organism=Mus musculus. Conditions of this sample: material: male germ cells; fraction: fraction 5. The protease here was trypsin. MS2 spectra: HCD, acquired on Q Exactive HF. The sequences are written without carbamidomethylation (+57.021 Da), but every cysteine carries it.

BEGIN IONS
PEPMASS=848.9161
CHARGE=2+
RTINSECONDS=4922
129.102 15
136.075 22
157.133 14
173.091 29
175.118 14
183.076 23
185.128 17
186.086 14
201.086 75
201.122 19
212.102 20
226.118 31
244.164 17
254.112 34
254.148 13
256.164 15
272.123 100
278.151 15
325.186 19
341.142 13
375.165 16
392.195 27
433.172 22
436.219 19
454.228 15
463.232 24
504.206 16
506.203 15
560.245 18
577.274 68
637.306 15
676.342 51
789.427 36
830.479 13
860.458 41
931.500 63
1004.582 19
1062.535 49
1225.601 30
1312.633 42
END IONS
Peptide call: EAALSYMAALVNANMK
ID confidence: 0.99
Lower-ranked matches: none found
Mods: none | Monoisotopic mass: 1695.8324 Da | Mass error: -8.7 ppm | Explained intensity: 78% | Backbone bonds with an ion: 13 of 15 | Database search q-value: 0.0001 | Observed mass: 1695.818 Da | Order taken from the database: E1-A2, M15-K16
What each peak is:
y1-18	129.10
imm(Y)	136.08
int(AL-28)	157.13
a2	173.09
b2-18	183.08
int(AL)	185.13
int(NA)	186.09
b2	201.09
int(LS)	201.12
b3-18	254.11
int(AAL)	256.16
b3	272.12
y2	278.15
y3-17	375.17
y3	392.20
b5-18	454.23
y4	463.23
y5-17	560.25
y5	577.27
y6	676.34
y7	789.43
y8	860.46
y9	931.50
y10	1062.54
y11	1225.60
y12	1312.63